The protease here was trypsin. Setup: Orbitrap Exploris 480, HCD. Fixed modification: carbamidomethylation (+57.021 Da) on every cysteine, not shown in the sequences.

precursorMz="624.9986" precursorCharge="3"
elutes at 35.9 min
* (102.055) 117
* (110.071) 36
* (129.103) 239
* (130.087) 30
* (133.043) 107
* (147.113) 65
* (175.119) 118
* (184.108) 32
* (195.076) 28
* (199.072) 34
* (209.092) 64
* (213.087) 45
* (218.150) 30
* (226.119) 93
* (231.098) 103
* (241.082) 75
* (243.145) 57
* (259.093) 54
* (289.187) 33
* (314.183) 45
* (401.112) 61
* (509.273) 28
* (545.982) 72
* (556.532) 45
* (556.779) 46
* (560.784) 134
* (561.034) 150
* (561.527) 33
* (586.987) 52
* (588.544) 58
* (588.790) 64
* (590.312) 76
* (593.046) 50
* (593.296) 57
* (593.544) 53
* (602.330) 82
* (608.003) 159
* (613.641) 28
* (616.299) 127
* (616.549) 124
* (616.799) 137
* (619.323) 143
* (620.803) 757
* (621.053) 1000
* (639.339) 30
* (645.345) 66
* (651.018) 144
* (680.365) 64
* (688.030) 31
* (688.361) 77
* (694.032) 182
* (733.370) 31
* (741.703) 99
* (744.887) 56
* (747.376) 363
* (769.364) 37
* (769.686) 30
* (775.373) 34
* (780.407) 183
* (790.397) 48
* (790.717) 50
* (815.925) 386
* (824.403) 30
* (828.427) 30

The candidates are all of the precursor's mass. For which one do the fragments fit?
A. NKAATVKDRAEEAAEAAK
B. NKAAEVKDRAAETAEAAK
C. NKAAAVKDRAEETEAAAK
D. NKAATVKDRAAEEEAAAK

Choice B, NKAAEVKDRAAETAEAAK.

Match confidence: high
Peak identities: 102.055 imm(E), 129.103 y1-H2O, 130.087 y1-NH3, 147.113 y1, 184.108 b4-H2O++, 218.150 y2, 226.119 b2-NH3, 243.145 b2, 289.187 y3, 314.183 b3, 509.273 y10++, 586.987 y17+++, 590.312 y6, 619.323 p-NH3+++, 680.365 y13++, 744.887 y14++, 780.407 y15++, 790.397 y8, 815.925 y16++, 828.427 b16++